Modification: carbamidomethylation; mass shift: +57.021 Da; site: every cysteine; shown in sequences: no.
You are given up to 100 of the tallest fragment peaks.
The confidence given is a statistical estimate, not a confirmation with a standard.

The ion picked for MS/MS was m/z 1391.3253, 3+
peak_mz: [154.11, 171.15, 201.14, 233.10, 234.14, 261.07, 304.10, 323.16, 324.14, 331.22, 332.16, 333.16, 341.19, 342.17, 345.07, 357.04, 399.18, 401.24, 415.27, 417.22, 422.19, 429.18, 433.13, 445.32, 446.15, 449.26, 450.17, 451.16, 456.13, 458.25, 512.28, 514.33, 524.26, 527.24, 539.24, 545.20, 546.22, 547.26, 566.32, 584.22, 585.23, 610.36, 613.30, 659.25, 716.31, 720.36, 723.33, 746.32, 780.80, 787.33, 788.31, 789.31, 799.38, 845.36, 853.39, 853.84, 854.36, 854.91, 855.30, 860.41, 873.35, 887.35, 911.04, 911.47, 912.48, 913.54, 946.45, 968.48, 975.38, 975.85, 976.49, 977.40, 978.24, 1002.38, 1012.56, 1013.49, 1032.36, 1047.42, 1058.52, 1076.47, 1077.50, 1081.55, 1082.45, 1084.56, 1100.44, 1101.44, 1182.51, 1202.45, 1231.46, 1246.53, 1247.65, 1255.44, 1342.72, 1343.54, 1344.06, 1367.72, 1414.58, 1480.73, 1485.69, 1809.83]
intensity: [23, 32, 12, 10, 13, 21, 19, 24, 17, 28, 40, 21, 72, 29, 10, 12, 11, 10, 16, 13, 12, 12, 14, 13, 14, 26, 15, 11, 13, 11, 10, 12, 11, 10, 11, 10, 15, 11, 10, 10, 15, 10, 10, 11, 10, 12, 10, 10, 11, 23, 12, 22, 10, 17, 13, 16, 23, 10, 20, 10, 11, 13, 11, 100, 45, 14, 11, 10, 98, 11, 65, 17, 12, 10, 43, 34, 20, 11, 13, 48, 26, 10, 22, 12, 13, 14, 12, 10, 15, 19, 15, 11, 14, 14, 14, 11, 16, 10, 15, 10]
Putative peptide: DMGIEDPDKVYNAEELASGETVLFAACGITPGTLM[Oxidation]EGVR
P(correct): 90%
Other possibilities: nothing close
Molecular formula: C178H283N45O64S3
Monoisotopic mass: 4170.9436 Da
Precursor mass error: +2.5 ppm
Matched intensity: 23%
Bonds covered: 13 of 38
From protein: D-fructose 1,6-bisphosphatase class 2/sedoheptulose 1,7-bisphosphatase (Tery_0948, Q117I5)
Position in protein: 269-307
Precursor neutral mass: 4170.954 Da
Order taken from the database: D1-G3, D6-D8, K9-V10, Y11-E14, L16-V22, L23-C27, G28-I29, P31-T33, L34-E36, G37-R39
Peak annotations:
  304.10 b3
  331.22 y3
  399.18 b4-18
  417.22 b4
  546.22 b5
  720.36 y6
  789.31 b14^2+
  853.84 b15^2+
  860.41 y8-18
  873.35 b8
  975.38 y9
  1058.52 y10-18
  1076.47 y10
  1077.50 y10 isotope
  1082.45 b20^2+ or b10-18
  1100.44 b10
  1182.51 b22^2+
  1246.53 y12
  1247.65 y12 isotope

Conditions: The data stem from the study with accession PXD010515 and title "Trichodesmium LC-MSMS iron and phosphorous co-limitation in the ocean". The specimen is from Trichodesmium erythraeum IMS101. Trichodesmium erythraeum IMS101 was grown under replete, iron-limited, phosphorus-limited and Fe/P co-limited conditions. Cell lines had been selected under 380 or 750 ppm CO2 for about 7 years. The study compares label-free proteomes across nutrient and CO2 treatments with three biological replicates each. Recorded for this sample: strain: IMS101. Enzymatic digestion was performed using trypsin. The mass spectrometer used for acquisition was Orbitrap Fusion. Low-resolution MS/MS; allow 0.5 m/z on fragment masses.